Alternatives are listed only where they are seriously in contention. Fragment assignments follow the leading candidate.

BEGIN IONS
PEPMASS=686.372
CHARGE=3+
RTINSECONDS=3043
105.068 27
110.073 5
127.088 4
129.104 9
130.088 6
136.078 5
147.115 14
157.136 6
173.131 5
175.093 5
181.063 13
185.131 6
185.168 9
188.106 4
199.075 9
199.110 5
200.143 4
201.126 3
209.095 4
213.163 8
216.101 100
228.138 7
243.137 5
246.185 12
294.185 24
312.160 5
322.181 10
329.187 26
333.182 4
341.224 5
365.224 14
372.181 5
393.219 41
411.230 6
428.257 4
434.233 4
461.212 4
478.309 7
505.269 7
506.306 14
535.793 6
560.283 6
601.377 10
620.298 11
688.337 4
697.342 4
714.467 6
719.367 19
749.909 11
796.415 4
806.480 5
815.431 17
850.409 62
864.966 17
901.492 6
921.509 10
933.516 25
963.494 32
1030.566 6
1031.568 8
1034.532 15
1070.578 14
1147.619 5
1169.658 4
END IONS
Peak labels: 147.115 [y1 +K], 246.185 [y2 +V], 173.131 [y3++ +V], 933.516 [y8], 1070.578 [y9 +H], 535.793 [y9++], 1169.658 [y10 +V], 749.909 [y13++ +SEL], 815.431 [y14++ +M], 864.966 [y15++ +V], 921.509 [y16++ +I], 216.101 [b2 +SQ], 329.187 [b3 +I], 428.257 [b4 +V], 129.104 [y1-H2O], 130.088 [y1-NH3], 199.075 [b2-NH3], 312.160 [b3-NH3], 411.230 [b4-NH3], 188.106 [a2], 341.224 [internal-QIV], 461.212 [internal-MSEL], 688.337 [internal-PEYQAV], 110.073 [imm(H)], 136.078 [imm(Y)]
Call: SQIVMSELVHPEYQAVVK - 99%
Mods: none; Intensity explained: 43%; Source protein: Probable glycine dehydrogenase (decarboxylating) subunit 1 (gcvPA, A0A1D2LBI4); Organism: Brochothrix thermosphacta; Neutral mass: 2056.094 Da; Order not fixed by the main ion series: S1-Q2, S6-L8, P11-A15

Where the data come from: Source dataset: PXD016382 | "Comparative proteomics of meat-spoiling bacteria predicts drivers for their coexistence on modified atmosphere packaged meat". Sample details: material: bacterial cells; medium: meat simulation medium; time: exponential growth phase. The proteins had been digested by trypsin. The instrument in this experiment was Q Exactive HF-X; ions were fragmented by HCD.